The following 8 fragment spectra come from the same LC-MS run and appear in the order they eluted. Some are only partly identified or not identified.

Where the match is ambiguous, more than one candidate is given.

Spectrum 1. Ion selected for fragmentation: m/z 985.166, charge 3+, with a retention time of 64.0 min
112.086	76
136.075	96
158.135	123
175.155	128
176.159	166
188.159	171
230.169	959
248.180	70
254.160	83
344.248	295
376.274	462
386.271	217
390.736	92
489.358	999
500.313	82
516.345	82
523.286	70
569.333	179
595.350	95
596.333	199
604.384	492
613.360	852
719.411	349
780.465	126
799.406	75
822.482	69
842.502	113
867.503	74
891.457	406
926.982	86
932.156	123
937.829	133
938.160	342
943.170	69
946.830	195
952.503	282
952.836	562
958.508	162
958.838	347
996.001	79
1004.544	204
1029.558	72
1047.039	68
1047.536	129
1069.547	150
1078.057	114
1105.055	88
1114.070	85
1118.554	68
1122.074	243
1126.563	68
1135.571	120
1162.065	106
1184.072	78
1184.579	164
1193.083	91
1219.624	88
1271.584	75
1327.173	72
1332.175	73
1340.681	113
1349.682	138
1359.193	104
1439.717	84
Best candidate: [TMT6plex]-RGTS[Phospho]PRPPEGGLGYSQLGDDDLK[TMT6plex], 75%; [TMT6plex]-RGTSPRPPEGGLGYS[Phospho]QLGDDDLK[TMT6plex], 10%
Explained peaks (first sequence):
112.086	76	imm. R-17
136.075	96	imm. Y
158.135	123	none
175.155	128	none
176.159	166	none
188.159	171	none
230.169	959	intact tag
248.180	70	none
254.160	83	internal PR
344.248	295	none
376.274	462	y1
386.271	217	b1
390.736	92	none
489.358	999	y2
500.313	82	none
516.345	82	a3
523.286	70	none
569.333	179	none
595.350	95	none
596.333	199	none
604.384	492	y3
613.360	852	b4-98
719.411	349	y4
780.465	126	none
799.406	75	none
822.482	69	none
842.502	113	none
867.503	74	none
891.457	406	y6
926.982	86	none
932.156	123	none
937.829	133	none
938.160	342	none
943.170	69	none
946.830	195	none
952.503	282	precursor-98^3
952.836	562	precursor-98^3 isotope
958.508	162	none
958.838	347	none
996.001	79	none
1004.544	204	y7
1029.558	72	none
1047.039	68	none
1047.536	129	none
1069.547	150	none
1078.057	114	none
1105.055	88	none
1114.070	85	none
1118.554	68	none
1122.074	243	y19^2
1126.563	68	b20-98^2
1135.571	120	none
1162.065	106	none
1184.072	78	b21-98^2
1184.579	164	b21-98^2 isotope
1193.083	91	none
1219.624	88	y9
1271.584	75	none
1327.173	72	none
1332.175	73	none
1340.681	113	none
1349.682	138	none
1359.193	104	none
1439.717	84	y11

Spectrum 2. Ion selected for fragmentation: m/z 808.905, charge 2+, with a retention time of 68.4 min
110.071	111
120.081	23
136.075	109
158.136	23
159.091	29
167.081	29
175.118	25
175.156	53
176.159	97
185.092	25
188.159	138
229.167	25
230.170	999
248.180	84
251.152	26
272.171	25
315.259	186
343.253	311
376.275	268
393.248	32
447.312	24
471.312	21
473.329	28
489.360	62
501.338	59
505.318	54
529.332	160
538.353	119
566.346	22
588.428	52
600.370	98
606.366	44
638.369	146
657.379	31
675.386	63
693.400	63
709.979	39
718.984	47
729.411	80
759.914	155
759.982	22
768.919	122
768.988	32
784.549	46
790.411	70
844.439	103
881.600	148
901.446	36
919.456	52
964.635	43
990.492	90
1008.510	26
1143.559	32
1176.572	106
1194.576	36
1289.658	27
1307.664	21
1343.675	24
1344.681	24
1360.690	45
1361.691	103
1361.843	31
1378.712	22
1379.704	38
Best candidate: [TMT6plex]-LWAEDS[Phospho]TEK[TMT6plex], 98%
Elemental formula: C63[13C]8H112N13[15N]2O25P
Monoisotopic mass: 1615.7900 Da
Cleavages seen: 8 of 8
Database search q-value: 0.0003
Explained peaks:
110.071	111	none
120.081	23	none
136.075	109	none
158.136	23	none
159.091	29	imm. W
167.081	29	none
175.118	25	none
175.156	53	none
176.159	97	none
185.092	25	none
188.159	138	none
229.167	25	none
230.170	999	intact tag
248.180	84	none
251.152	26	none
272.171	25	none
315.259	186	a1
343.253	311	b1
376.275	268	y1
393.248	32	none
447.312	24	none
471.312	21	none
473.329	28	none
489.360	62	none
501.338	59	a2
505.318	54	y2
529.332	160	b2
538.353	119	none
566.346	22	none
588.428	52	none
600.370	98	b3
606.366	44	y3
638.369	146	none
657.379	31	none
675.386	63	y4-98
693.400	63	none
709.979	39	none
718.984	47	none
729.411	80	b4
759.914	155	precursor-98^2
759.982	22	none
768.919	122	none
768.988	32	none
784.549	46	none
790.411	70	y5-98
844.439	103	b5
881.600	148	none
901.446	36	none
919.456	52	y6-98
964.635	43	none
990.492	90	y7-98
1008.510	26	none
1143.559	32	b8-98
1176.572	106	y8-98
1194.576	36	none
1289.658	27	none
1307.664	21	none
1343.675	24	none
1344.681	24	none
1360.690	45	none
1361.691	103	none
1361.843	31	none
1378.712	22	none
1379.704	38	none

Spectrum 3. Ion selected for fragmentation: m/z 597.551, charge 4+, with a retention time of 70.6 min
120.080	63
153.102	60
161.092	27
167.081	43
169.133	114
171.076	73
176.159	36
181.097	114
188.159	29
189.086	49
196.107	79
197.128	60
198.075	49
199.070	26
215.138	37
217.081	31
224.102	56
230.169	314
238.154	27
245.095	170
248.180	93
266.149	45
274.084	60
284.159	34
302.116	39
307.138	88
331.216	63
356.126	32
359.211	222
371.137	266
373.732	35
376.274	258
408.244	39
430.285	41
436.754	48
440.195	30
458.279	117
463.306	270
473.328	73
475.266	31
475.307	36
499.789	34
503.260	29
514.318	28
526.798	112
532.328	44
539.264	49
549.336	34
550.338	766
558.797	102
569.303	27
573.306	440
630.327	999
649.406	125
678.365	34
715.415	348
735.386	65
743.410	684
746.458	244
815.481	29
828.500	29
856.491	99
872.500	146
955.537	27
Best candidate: [TMT6plex]-EVDGLLTSEPM[Oxidation]GS[Phospho]PVSSK[TMT6plex], 99%
Elemental formula: C93[13C]8H170N21[15N]2O38PS
Monoisotopic mass: 2386.1745 Da
Cleavages seen: 11 of 17
Explained peaks:
120.080	63	none
153.102	60	none
161.092	27	internal TS-28
167.081	43	none
169.133	114	internal PV-28
171.076	73	internal TS-18
176.159	36	none
181.097	114	none
188.159	29	none
189.086	49	internal TS
196.107	79	none
197.128	60	internal PV
198.075	49	none
199.070	26	internal SE-18
215.138	37	internal LT
217.081	31	internal SE
224.102	56	none
230.169	314	intact tag
238.154	27	none
245.095	170	internal PM[Oxidation]
248.180	93	none
266.149	45	internal PVS-18
274.084	60	none
284.159	34	internal PVS
302.116	39	internal PM[Oxidation]G
307.138	88	none
331.216	63	a1
356.126	32	none
359.211	222	b1
371.137	266	none
373.732	35	y5^2
376.274	258	y1
408.244	39	y6-98^2
430.285	41	a2
436.754	48	y7-98^2
440.195	30	none
458.279	117	b2
463.306	270	y2
473.328	73	none
475.266	31	none
475.307	36	none
499.789	34	none
503.260	29	none
514.318	28	none
526.798	112	none
532.328	44	y3-18
539.264	49	none
549.336	34	none
550.338	766	y3
558.797	102	y9-98^2
569.303	27	none
573.306	440	b3
630.327	999	b4
649.406	125	y4
678.365	34	none
715.415	348	a5
735.386	65	none
743.410	684	b5
746.458	244	y5
815.481	29	y6-98
828.500	29	a6
856.491	99	b6
872.500	146	y7-98
955.537	27	none

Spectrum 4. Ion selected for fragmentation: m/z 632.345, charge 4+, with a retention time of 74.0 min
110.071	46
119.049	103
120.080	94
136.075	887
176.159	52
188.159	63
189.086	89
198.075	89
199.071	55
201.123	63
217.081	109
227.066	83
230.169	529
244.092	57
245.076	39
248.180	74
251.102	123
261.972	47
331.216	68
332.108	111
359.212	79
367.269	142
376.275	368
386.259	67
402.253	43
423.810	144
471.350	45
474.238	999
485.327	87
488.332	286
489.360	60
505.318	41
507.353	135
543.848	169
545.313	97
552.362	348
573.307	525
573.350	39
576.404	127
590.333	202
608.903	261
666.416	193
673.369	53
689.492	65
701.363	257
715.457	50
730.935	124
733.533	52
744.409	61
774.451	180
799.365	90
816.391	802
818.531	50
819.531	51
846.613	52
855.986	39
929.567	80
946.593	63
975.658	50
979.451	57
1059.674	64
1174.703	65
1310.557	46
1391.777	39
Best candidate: [TMT6plex]-EDVQDYSEDLQEIK[TMT6plex]K[TMT6plex], 99%
Elemental formula: C102[13C]12H183N22[15N]3O38
Monoisotopic mass: 2525.3469 Da
Cleavages seen: 14 of 14
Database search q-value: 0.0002
Explained peaks:
110.071	46	none
119.049	103	none
120.080	94	none
136.075	887	imm. Y
176.159	52	none
188.159	63	none
189.086	89	internal SE-28
198.075	89	none
199.071	55	internal SE-18
201.123	63	none
217.081	109	internal SE
227.066	83	internal ED-18
230.169	529	intact tag
244.092	57	internal QD
245.076	39	internal ED
248.180	74	none
251.102	123	internal YS
261.972	47	none
331.216	68	a1
332.108	111	internal SED
359.212	79	b1
367.269	142	y2^2
376.275	368	y1
386.259	67	none
402.253	43	none
423.810	144	y3^2
471.350	45	internal IK[TMT6plex]
474.238	999	b2
485.327	87	none
488.332	286	y4^2
489.360	60	none
505.318	41	none
507.353	135	none
543.848	169	y5-17^2
545.313	97	a3
552.362	348	y5^2
573.307	525	b3
573.350	39	none
576.404	127	none
590.333	202	none
608.903	261	y6^2
666.416	193	y7^2
673.369	53	a4
689.492	65	none
701.363	257	b4
715.457	50	none
730.935	124	y8^2
733.533	52	y2
744.409	61	none
774.451	180	y9^2
799.365	90	b5-17
816.391	802	b5
818.531	50	none
819.531	51	none
846.613	52	y3
855.986	39	y10^2
929.567	80	none
946.593	63	none
975.658	50	y4
979.451	57	b6
1059.674	64	none
1174.703	65	none
1310.557	46	b9
1391.777	39	none

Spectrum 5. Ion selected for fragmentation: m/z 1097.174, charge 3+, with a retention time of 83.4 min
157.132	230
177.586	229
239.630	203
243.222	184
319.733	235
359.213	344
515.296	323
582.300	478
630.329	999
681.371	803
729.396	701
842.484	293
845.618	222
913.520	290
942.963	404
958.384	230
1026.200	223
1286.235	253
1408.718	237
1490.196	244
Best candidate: [TMT6plex]-EVGDVIALS[Phospho]DITSSGAADRSQEPS[Phospho]PVGSR, 35%; [TMT6plex]-EVGDVIALSDITSSGAADRS[Phospho]QEPS[Phospho]PVGSR, 15%; [TMT6plex]-EVGDVIALSDITSS[Phospho]GAADRSQEPS[Phospho]PVGSR, 10%; [TMT6plex]-EVGDVIALSDITS[Phospho]SGAADRSQEPS[Phospho]PVGSR, 10%
Explained peaks (first sequence):
157.132	230	none
177.586	229	none
239.630	203	none
243.222	184	none
319.733	235	none
359.213	344	b1
515.296	323	b3
582.300	478	none
630.329	999	b4
681.371	803	y7-98
729.396	701	b5
842.484	293	b6
845.618	222	none
913.520	290	b7
942.963	404	none
958.384	230	none
1026.200	223	none
1286.235	253	none
1408.718	237	none
1490.196	244	none

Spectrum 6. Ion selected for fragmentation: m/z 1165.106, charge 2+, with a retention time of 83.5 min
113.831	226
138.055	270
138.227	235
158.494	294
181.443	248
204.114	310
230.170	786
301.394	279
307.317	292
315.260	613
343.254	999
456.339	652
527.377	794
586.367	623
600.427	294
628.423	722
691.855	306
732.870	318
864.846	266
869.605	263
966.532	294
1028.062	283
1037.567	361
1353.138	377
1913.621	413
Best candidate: [TMT6plex]-ILATPPQEDAPS[Phospho]VDIANIR, 90%
Elemental formula: C96[13C]4H167N25[15N]O35P
Monoisotopic mass: 2328.1929 Da
Cleavages seen: 5 of 18
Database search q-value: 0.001
Explained peaks:
113.831	226	none
138.055	270	none
138.227	235	none
158.494	294	none
181.443	248	none
204.114	310	none
230.170	786	intact tag
301.394	279	none
307.317	292	none
315.260	613	a1
343.254	999	b1
456.339	652	b2
527.377	794	b3
586.367	623	y5
600.427	294	a4
628.423	722	b4
691.855	306	none
732.870	318	none
864.846	266	none
869.605	263	none
966.532	294	y9-98
1028.062	283	none
1037.567	361	y10-98
1353.138	377	none
1913.621	413	none

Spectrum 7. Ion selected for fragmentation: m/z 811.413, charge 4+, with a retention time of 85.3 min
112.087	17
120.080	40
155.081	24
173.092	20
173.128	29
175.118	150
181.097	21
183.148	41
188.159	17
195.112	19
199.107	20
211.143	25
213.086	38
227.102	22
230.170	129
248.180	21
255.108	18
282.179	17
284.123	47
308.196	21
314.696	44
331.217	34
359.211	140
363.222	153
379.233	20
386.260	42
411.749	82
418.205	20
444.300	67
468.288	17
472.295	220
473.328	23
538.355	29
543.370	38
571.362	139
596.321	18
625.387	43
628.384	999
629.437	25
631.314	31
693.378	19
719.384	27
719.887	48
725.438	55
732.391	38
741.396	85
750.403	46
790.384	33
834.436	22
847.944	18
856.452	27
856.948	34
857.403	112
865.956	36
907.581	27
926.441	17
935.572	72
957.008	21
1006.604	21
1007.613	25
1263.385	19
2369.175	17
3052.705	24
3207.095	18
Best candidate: [TMT6plex]-ELVGPPLAETVFT[Phospho]PK[TMT6plex]TS[Phospho]PENVQDR, 75%; [TMT6plex]-ELVGPPLAET[Phospho]VFTPK[TMT6plex]TS[Phospho]PENVQDR, 20%
Explained peaks (first sequence):
112.087	17	imm. R-17
120.080	40	imm. F
155.081	24	internal GP
173.092	20	none
173.128	29	none
175.118	150	y1
181.097	21	none
183.148	41	internal PL-28
188.159	17	none
195.112	19	internal PP
199.107	20	internal PE-28
211.143	25	internal PL
213.086	38	none
227.102	22	internal PE
230.170	129	intact tag
248.180	21	none
255.108	18	none
282.179	17	internal PLA
284.123	47	none
308.196	21	internal PPL
314.696	44	none
331.217	34	a1
359.211	140	b1
363.222	153	none
379.233	20	internal PPLA
386.260	42	none
411.749	82	none
418.205	20	y3
444.300	67	a2
468.288	17	none
472.295	220	b2
473.328	23	none
538.355	29	none
543.370	38	a3
571.362	139	b3
596.321	18	none
625.387	43	none
628.384	999	b4
629.437	25	none
631.314	31	y5
693.378	19	none
719.384	27	none
719.887	48	none
725.438	55	b5
732.391	38	none
741.396	85	y11-98^2
750.403	46	none
790.384	33	y11^2
834.436	22	none
847.944	18	none
856.452	27	none
856.948	34	none
857.403	112	y7
865.956	36	none
907.581	27	a7
926.441	17	none
935.572	72	b7
957.008	21	none
1006.604	21	b8
1007.613	25	b8 isotope
1263.385	19	none
2369.175	17	b17-17
3052.705	24	none
3207.095	18	none

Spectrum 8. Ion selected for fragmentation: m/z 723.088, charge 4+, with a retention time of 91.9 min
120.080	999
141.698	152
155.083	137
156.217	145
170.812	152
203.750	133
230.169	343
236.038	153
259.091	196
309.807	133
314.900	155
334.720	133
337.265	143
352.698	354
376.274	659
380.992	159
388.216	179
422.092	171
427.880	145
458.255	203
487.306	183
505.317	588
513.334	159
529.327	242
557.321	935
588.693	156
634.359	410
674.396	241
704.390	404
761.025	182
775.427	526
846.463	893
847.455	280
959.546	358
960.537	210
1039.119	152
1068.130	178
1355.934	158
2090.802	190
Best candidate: [TMT6plex]-GGNVFAALIQDQS[Phospho]EEEEEEEK[TMT6plex], 90%
Elemental formula: C114[13C]8H192N27[15N]2O49P
Monoisotopic mass: 2888.3370 Da
Cleavages seen: 9 of 20
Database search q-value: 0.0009
Explained peaks:
120.080	999	imm. F
141.698	152	none
155.083	137	none
156.217	145	none
170.812	152	none
203.750	133	none
230.169	343	intact tag
236.038	153	none
259.091	196	internal EE
309.807	133	none
314.900	155	none
334.720	133	none
337.265	143	none
352.698	354	none
376.274	659	y1
380.992	159	none
388.216	179	none
422.092	171	none
427.880	145	none
458.255	203	b3
487.306	183	y2-18
505.317	588	y2
513.334	159	none
529.327	242	a4
557.321	935	b4
588.693	156	none
634.359	410	y3
674.396	241	none
704.390	404	b5
761.025	182	none
775.427	526	b6
846.463	893	b7
847.455	280	none
959.546	358	b8
960.537	210	none
1039.119	152	none
1068.130	178	none
1355.934	158	none
2090.802	190	none

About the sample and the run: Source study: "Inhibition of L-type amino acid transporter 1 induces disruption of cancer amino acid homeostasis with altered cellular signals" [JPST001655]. Material from Homo sapiens was analysed. Experimental condition: material: biliary tract cancer cells; strain: KKU-100; time: 30 min; extract: Fe(III)-IMAC phosphopeptide enrichment. enzyme=trypsin. MS/MS acquired on Q Exactive.